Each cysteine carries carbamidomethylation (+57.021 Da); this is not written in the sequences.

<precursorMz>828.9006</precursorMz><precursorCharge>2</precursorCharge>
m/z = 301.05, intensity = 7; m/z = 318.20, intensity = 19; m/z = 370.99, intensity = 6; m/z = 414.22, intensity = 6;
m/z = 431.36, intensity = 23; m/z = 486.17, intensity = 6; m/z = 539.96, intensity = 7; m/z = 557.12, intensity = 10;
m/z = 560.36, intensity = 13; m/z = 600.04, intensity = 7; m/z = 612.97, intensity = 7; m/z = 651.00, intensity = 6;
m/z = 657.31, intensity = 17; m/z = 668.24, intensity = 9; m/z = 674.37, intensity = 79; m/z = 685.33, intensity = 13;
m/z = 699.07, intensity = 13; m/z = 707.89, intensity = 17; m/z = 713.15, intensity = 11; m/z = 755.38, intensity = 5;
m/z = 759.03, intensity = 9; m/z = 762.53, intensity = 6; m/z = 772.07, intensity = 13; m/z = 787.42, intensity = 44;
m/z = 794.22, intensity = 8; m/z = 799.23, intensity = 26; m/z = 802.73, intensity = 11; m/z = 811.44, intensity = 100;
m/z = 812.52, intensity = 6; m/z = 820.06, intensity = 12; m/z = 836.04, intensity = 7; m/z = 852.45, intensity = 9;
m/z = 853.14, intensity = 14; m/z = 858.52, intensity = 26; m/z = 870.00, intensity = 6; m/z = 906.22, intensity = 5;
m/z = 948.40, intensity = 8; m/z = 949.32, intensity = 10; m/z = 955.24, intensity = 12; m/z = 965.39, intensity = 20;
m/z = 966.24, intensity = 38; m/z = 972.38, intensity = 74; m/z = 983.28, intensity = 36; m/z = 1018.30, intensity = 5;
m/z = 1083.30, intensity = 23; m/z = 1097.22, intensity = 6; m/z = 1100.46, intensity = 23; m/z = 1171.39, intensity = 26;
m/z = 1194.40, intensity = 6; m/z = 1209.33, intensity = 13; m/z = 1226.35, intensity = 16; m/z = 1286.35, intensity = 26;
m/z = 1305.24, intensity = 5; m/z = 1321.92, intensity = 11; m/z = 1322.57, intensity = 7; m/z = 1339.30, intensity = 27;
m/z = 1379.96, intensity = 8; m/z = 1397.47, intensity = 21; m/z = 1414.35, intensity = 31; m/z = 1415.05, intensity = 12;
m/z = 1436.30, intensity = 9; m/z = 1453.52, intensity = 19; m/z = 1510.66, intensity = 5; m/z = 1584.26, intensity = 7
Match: NQQDAQNAINELNGK 0.99
Mods: none
Formula: C66H109N23O27
Mass error: +0.2 ppm
Protein's organism: Oryza sativa
Neutral mass: 1655.787 Da
Order not shown by the fragments: none
Marked peaks: 301.05 is y3-NH3; 318.20 is y3; 370.99 is b3; 414.22 is y4-NH3; 431.36 is y4; 486.17 is b4; 539.96 is b5-NH3; 557.12 is b5; 560.36 is y5; 657.31 is a6 or y6-NH3; 668.24 is b6-NH3; 674.37 is y6; 685.33 is b6; 707.89 is y13 2+; 772.07 is y14 2+; 787.42 is y7; 799.23 is b7; 820.06 is parent-H2O 2+; 853.14 is b8-NH3; 858.52 is y8; 965.39 is b9-H2O; 966.24 is b9-NH3; 972.38 is y9; 983.28 is b9; 1097.22 is b10; 1100.46 is y10; 1171.39 is y11; 1209.33 is b11-NH3; 1226.35 is b11; 1286.35 is y12; 1322.57 is b12-NH3; 1339.30 is b12; 1397.47 is y13-NH3; 1414.35 is y13; 1453.52 is b13; 1510.66 is b14

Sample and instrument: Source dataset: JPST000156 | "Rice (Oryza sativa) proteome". The biological material was derived from Oryza sativa. The sample: material: undifferentiated cultured cells; extract: tryptic digest; fraction: SCX fraction 1. Digestion was done with trypsin. Acquired on LTQ Orbitrap. Fragment masses are of low resolution, good to about 0.5 m/z.